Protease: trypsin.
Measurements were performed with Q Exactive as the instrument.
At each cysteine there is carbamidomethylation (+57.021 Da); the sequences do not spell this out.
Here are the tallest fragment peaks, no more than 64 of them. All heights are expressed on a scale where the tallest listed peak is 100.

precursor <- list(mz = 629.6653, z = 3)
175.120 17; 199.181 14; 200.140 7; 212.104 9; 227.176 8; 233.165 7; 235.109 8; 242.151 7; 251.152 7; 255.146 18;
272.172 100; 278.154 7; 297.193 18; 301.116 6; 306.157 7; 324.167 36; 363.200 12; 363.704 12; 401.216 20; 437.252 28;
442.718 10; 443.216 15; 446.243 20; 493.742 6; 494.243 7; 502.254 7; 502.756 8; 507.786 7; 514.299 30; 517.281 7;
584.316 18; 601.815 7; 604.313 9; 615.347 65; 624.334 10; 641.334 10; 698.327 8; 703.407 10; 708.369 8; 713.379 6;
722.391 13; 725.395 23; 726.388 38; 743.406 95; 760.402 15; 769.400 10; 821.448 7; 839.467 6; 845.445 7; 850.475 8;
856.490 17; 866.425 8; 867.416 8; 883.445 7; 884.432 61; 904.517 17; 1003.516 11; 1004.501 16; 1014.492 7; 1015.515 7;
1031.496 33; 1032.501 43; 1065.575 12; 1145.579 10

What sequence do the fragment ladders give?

Taking the precursor at m/z 629.6653 with its charge of 3+, we get a neutral mass of 1885.974 Da.

The y ions, taken from the C-terminus, build up from water plus a proton (19.018):
y1 175.120: +156.102 = R
y2 272.172: +97.052 = P
y3 401.216: +129.044 = E
y4 514.299: +113.083 = L/I
y5 615.347: +101.048 = T
y6 743.406: +128.059 = Q
y7 856.490: +113.084 = L/I
Step from the final y ion to the whole peptide (MH+): 1030.49 = residues left unassigned

b-ion series, N-terminus onward, starting at 1.007 (a proton):
b? 324.167: +323.160 = residues left unassigned
b? 437.252: +113.085 = L/I
b? 584.316: +147.064 = F
b? 769.400: +185.084 = possibly A + N, or G + Q (order not shown)
b? 884.432: +115.032 = D
b? 1031.496: +147.064 = F

The steps fix [323.160 Da]LF[185.084 Da]DFLQTLEPR, where a mass stands for residues that they leave open. Mass does not tell L from I, so L stands for either.

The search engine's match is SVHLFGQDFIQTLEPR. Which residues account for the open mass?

- SVH: calculated 323.159, observed 323.160
- GQ: calculated 185.080, observed 185.084
Whole peptide: calculated 1885.969 Da, measured 1885.974.

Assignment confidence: firm
Peak labels: y1 (175.12), int(IQ) (242.15), int(HL) (251.15), y2-NH3 (255.15), y2 (272.17), int(GQD) (301.12), b3-H2O (306.16), b3 (324.17), y6-H2O 2+ (363.20), y3 (401.22), b4 (437.25), b8 2+ (442.72), int(LFGQ) (446.24), y4 (514.30), b5 (584.32), y5 (615.35), y6-H2O (725.40), y6 (743.41), b7 (769.40), y7-NH3 (839.47), y7 (856.49), b8-H2O (866.43), b8 (884.43), b9 (1031.50)